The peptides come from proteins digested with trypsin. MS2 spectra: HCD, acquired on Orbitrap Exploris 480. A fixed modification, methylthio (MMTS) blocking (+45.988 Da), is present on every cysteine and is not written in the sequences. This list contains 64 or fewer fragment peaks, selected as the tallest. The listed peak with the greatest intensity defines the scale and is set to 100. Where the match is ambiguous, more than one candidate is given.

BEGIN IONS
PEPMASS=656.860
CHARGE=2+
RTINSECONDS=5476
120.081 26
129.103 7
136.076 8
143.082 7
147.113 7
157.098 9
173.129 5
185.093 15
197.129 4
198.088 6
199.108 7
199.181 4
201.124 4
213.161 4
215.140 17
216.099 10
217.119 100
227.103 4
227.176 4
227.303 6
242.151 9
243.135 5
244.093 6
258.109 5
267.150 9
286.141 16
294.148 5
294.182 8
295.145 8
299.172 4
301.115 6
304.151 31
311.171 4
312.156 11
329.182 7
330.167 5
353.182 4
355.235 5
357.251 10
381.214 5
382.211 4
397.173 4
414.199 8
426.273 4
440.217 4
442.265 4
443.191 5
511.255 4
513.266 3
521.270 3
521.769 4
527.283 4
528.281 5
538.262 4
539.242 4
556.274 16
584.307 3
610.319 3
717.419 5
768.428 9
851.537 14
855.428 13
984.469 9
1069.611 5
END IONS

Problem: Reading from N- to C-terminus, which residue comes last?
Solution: Threonine, i.e. T.

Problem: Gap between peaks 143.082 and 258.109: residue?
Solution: They sit 115.027 apart, and that matches aspartate (D) (residue mass 115.027).

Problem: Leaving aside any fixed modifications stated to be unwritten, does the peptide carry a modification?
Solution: No reportable modification.

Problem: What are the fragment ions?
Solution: y2 (217.12), y3 (304.15), b6 (556.27), y3-H2O (286.14), b8 (768.43), y4-H2O (414.20), int LQS (329.18), y2-H2O (199.11), b2 (143.08), int DQG (301.12), a6 (528.28), b3 (258.11), b5 (443.19), int ILQ (355.24), b6-H2O (538.26), int LQS-H2O (311.17), int QGL (299.17), int ILQS (442.27), y5-H2O (527.28)

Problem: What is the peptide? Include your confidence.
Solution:
1. AADQGLVILQSPT, probability 0.99

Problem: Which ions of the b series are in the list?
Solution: b2, b3, b5, b6 and b8.

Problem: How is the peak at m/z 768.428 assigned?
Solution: m/z 768.428, ion b8, the first 8 residues (AADQGLVI), charge 1+.

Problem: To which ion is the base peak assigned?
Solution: The ion observed at m/z 217.119 is y2. It represents the last 2 residues (PT), charge 1+.